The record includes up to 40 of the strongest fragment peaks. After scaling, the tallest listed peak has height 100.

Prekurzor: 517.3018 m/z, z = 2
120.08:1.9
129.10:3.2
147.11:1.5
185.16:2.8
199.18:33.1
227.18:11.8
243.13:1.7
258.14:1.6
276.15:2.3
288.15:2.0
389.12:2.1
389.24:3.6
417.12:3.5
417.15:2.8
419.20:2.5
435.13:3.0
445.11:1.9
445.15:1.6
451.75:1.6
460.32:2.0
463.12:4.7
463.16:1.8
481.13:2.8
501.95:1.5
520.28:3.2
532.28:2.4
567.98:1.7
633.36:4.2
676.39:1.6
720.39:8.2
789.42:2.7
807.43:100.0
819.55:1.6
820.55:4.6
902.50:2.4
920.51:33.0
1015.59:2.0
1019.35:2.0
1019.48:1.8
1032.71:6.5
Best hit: LLSSILM[Oxidation]QL
Conf.: 85%
Alternatives: LSSILQM[Oxidation]LL (prob. 5%); LISSDGVSKK (prob. 5%)
The evidence is split between these peptides.
Molecular formula: C46H84N10O14S | Calculated mass: 1032.5889 Da | Error: +0.1 ppm | Organism: Homo sapiens | Observed mass: 1032.589 Da | Residues whose order the peaks leave open: L6-Q8
Fragment assignments for the leading candidate:
- 199.18: a2
- 227.18: b2
- 243.13: y2-NH3
- 288.15: internal LSS
- 520.28: y4
- 633.36: y5
- 720.39: y6
- 789.42: y7-H2O
- 807.43: y7
- 902.50: b8
- 920.51: y8

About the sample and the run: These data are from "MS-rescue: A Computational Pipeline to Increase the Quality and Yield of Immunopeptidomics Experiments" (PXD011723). The biological source of the sample is Homo sapiens. No protease was added before measurement. Mass spectrometer: Orbitrap Fusion Lumos.